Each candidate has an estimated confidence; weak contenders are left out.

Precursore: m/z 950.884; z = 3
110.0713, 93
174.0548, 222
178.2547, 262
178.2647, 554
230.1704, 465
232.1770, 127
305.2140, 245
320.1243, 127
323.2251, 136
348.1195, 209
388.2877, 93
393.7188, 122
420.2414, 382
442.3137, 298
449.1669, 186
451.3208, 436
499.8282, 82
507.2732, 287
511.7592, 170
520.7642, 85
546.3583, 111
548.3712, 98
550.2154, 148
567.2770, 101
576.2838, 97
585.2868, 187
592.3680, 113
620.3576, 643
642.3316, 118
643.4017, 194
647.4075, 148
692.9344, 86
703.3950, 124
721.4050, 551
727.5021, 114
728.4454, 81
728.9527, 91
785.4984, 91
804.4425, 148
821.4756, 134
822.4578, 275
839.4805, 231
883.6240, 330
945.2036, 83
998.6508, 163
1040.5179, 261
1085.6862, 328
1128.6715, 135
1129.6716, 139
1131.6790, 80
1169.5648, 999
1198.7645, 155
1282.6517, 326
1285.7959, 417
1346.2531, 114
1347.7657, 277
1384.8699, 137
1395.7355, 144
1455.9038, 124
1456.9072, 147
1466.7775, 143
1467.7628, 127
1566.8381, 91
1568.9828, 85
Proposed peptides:
1. [TMTpro]-DSITTW[Dioxidation]EILAVSLSDK[TMTpro]K[TMTpro] [probable]
Mods: a TMTpro tag on the N-terminus, dioxidation on W6, a TMTpro tag on K16 and a TMTpro tag on K17
Molecular formula: C109[13C]21H215N23[15N]6O40
Monoisotopic mass: 2849.6208 Da
Explained intensity: 63%
Bonds covered: 16 of 16
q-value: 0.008
Assignments: {"y1": 451.3208, "y2": 883.6240, "y2(2+)": 442.3137, "y3": 998.6508, "y3(2+)": 499.8282, "y4": 1085.6862, "y5": 1198.7645, "y6": 1285.7959, "y6(2+)": 643.4017, "y7": 1384.8699, "y7(2+)": 692.9344, "y8": 1455.9038, "y9": 1568.9828, "b1": 420.2414, "b2": 507.2732, "b3": 620.3576, "b4": 721.4050, "b5": 822.4578, "b6": 1040.5179, "b7": 1169.5648, "b8": 1282.6517, "b9": 1395.7355, "b10": 1466.7775, "b4-H2O": 703.3950, "b5-H2O": 804.4425, "a3": 592.3680, "parent-NH3(3+)": 945.2036, "int. TW[Dioxidation]": 320.1243, "int. W[Dioxidation]E": 348.1195, "int. TW[Dioxidation]E": 449.1669, "int. TTW[Dioxidation]E": 550.2154, "cleaved tag": 305.2140, "y8 iso1": 1456.9072}

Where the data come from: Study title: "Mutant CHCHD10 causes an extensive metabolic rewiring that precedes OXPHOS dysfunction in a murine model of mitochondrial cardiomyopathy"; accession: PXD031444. The sample material stems from Mus musculus. Sample details: material: heart. Proteolysis: trypsin. Instrument = Orbitrap Fusion Lumos; fragmentation = HCD.